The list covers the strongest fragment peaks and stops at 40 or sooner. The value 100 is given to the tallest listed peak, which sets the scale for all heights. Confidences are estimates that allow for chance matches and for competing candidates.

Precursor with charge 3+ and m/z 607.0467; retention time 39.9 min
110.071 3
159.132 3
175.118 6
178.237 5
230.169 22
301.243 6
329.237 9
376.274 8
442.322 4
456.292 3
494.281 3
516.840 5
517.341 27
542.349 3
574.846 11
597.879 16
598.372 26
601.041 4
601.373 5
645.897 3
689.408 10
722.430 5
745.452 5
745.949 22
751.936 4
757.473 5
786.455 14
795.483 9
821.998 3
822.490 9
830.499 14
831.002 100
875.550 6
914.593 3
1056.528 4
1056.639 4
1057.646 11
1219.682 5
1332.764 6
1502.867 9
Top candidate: [TMT6plex]-VLSAADK[TMT6plex]SNVK[TMT6plex]
Match probability: 99%
Mods: a TMT 6/10/11-plex tag on the N-terminus, a TMT 6/10/11-plex tag on K7 and a TMT 6/10/11-plex tag on K11; Elemental formula: C72[13C]12H146N17[15N]3O23; Calculated mass: 1818.1183 Da; Precursor mass error: -0.0 ppm; Intensity explained: 33%; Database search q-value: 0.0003; Observed mass: 1818.118 Da
Peak identities: 376.274: y1 | 517.341: y5++ | 645.897: y8++ | 689.408: y9++ | 745.949: y10++ | 329.237: b1 | 442.322: b2 | 786.455: b6 | 722.430: b10++ | 301.243: a1 | 601.041: precursor-H2O+++ | 601.373: precursor-NH3+++ | 230.169: tag ion

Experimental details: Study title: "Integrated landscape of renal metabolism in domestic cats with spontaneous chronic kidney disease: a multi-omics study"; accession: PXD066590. Source species: Felis catus. Conditions of this sample: material: kidney medulla. Protein cleavage by trypsin. Tandem mass spectra were obtained on Orbitrap Fusion Lumos.